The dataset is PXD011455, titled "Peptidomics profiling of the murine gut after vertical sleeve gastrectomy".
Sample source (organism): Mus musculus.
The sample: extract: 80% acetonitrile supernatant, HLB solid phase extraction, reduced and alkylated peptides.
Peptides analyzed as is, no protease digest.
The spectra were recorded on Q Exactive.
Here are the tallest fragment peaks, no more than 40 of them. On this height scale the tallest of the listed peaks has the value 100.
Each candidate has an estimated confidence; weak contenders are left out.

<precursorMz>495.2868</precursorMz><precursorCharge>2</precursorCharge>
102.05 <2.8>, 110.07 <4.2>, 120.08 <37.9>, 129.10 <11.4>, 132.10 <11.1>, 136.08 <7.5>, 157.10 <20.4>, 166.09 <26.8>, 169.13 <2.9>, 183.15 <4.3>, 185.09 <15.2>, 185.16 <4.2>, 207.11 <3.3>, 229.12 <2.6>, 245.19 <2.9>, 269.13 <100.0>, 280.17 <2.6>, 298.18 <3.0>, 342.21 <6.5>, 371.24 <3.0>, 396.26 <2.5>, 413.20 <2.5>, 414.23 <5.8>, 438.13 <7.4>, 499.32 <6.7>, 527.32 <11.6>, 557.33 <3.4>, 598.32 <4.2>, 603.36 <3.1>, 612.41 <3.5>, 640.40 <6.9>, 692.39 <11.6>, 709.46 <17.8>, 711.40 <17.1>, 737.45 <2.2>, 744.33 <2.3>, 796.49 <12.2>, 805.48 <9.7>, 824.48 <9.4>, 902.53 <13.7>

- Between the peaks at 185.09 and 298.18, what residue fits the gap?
  Observed 113.09, residue mass 113.08, matched to leucine or isoleucine (L/I).

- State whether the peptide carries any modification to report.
  None to report.

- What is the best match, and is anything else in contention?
  1) SPLGKDLLF (prob. 99%)

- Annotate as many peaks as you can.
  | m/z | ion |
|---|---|
| 120.08 | immonium F |
| 166.09 | y1 |
| 157.10 | a2 |
| 711.40 | b7 |
| 185.09 | b2 |
| 902.53 | y8 |
| 796.49 | a8 |
| 692.39 | y6 |
| 805.48 | y7 |
| 824.48 | b8 |
| 414.23 | LGKD internal |
| 598.32 | b6 |
| 298.18 | b3 |
| 280.17 | b3-H2O |
| 229.12 | DL internal |
| 396.26 | PLGK internal |

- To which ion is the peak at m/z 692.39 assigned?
  mz=692.39; ion=y6; description=the last 6 residues (GKDLLF), charge 1+